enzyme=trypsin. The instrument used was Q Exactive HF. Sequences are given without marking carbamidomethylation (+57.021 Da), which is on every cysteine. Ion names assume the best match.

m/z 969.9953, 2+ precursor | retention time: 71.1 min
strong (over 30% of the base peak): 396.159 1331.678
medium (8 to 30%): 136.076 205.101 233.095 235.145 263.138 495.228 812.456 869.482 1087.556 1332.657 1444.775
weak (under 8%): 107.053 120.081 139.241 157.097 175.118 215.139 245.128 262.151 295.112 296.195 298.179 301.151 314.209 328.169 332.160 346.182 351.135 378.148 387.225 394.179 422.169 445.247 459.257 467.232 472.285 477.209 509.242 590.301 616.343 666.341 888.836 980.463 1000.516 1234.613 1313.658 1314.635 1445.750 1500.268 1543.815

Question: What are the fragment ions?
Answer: 120.081 imm(F), 136.076 imm(Y), 157.097 int. VG, 175.118 y1, 205.101 a2, 233.095 b2, 235.145 int. YV-CO, 245.128 y2-NH3, 262.151 y2, 263.138 int. YV, 295.112 int. MY, 332.160 int. PFS, 378.148 b3-H2O, 394.179 int. MYV, 396.159 b3, 467.232 a4, 472.285 y4, 477.209 b4-H2O, 495.228 b4, 590.301 b5-H2O, 616.343 y6, 666.341 y13 2+, 812.456 y8, 869.482 y9, 1000.516 y10, 1087.556 y11, 1234.613 y12, 1313.658 y13-H2O, 1314.635 y13-NH3, 1331.678 y13, 1444.775 y14, 1543.815 y15

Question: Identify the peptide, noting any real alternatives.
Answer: {"TMYVLPFSMGPVGSPLSR": "99%"}

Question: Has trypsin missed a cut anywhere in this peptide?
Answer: Zero missed sites.

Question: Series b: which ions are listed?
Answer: b2, b3 and b4.

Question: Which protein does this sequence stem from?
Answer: Phosphoenolpyruvate carboxykinase [GTP], mitochondrial (PCK2, Q16822), residues 156 to 173.